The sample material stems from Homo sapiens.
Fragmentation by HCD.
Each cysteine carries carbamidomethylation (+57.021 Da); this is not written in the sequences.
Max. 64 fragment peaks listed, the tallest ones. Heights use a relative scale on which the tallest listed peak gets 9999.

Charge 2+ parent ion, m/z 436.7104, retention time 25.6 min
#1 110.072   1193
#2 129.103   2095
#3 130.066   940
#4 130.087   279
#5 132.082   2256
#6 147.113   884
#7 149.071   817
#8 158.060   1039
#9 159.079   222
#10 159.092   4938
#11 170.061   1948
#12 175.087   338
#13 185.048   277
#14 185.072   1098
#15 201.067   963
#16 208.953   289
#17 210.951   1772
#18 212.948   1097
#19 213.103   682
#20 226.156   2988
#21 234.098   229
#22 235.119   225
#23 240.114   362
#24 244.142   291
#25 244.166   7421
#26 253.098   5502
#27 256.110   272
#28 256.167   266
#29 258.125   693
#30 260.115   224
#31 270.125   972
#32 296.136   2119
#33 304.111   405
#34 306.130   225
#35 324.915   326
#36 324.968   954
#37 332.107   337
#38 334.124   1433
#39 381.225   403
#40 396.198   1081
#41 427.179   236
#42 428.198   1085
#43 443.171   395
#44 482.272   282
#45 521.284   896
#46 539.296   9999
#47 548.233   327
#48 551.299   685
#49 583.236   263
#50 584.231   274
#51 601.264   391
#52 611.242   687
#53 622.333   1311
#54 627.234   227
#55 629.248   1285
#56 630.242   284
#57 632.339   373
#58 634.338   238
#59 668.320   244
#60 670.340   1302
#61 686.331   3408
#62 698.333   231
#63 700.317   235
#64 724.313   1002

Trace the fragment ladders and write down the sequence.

The precursor ion at m/z 436.7104 carries charge 2+, so its neutral mass is 871.406 Da.

y fragments, read from the C-terminus, starting with one water and one proton (19.018):
y1 147.113: +128.095 = K
y2 244.166: +97.053 = P
y3 381.225: +137.059 = H
y4 482.272: +101.047 = T
y5 539.296: +57.024 = G
y6 686.331: +147.035 = M(+15.99)
How far from the last y ion to MH+? 186.08 = W

b ladder (N-terminus first), start = proton (1.007):
b2 334.124: +333.117 = possibly M(+15.99) + W (order not shown)
b 629.248: +295.124 = an unread stretch
Delta (MH+ - H2O - last b): 225.15 = possibly K + P (order not shown)

For the matched peptide, WM(ox)GTHPK, the calculated mass is 871.401 Da.

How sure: 99%
Peak labels: 110.07 = immonium H, 129.10 = y1-H2O, 130.09 = y1-NH3, 147.11 = y1, 159.09 = immonium W, 226.16 = y2-H2O, 235.12 = internal HP, 244.17 = y2, 270.13 = b2-CH4SO, 296.14 = internal GTH, 306.13 = a2, 334.12 = b2, 381.23 = y3, 428.20 = p-NH3^2, 443.17 = internal M(ox)GTH, 482.27 = y4, 521.28 = y5-H2O, 539.30 = y5, 611.24 = b5-H2O, 622.33 = y6-CH4SO, 629.25 = b5, 668.32 = y6-H2O, 686.33 = y6